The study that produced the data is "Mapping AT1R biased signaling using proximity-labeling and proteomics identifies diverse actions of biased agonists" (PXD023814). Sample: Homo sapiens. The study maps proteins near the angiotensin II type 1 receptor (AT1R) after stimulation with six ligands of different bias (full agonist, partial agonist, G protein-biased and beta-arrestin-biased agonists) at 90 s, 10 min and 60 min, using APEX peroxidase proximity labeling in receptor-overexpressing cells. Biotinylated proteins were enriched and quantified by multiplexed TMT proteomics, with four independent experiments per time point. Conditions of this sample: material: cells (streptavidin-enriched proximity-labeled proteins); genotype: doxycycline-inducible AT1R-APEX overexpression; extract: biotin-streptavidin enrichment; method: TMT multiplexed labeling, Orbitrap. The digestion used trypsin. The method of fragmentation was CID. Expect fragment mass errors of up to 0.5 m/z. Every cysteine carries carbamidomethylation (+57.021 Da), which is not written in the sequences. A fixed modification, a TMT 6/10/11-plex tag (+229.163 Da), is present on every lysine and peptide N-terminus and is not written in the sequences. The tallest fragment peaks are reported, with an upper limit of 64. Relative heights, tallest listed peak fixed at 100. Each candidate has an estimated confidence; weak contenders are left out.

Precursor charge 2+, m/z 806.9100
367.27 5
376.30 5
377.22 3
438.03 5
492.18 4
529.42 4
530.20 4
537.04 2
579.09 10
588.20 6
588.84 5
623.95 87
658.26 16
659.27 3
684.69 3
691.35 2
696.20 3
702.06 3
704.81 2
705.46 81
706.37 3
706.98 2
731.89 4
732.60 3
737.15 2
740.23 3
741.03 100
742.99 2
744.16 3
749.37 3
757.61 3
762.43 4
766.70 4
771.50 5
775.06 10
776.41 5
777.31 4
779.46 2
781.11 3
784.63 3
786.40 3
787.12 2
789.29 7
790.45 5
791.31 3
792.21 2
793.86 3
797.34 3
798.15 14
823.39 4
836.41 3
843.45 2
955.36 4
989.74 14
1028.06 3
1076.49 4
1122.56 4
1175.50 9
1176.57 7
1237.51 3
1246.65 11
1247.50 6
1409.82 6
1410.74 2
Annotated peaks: 367.27: y3 +YAN, 438.03: y4 +A, 623.95: y6 +SV, 955.36: y9 +PSF, 529.42: b3 +AID, 658.26: b4 +E, 989.74: b7 +PSF, 1076.49: b8 +S, 1175.50: b9 +V, 1246.65: b10 +A, 1409.82: b11 +Y, 798.15: p-H2O^2+, 659.27: b4 M+1, 1176.57: b9 M+1, 1247.50: b10 M+1, 1410.74: b11 M+1
Call: AIDEPSFSVAYAN
Match confidence: almost certain
Precursor mass error: +4.4 ppm
Matched intensity: 36%
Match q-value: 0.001
Protein match: Eukaryotic translation initiation factor 4 gamma 3 (EIF4G3, O43432)
Position in protein: 799-811
Species: Homo sapiens
Measured neutral mass: 1611.805 Da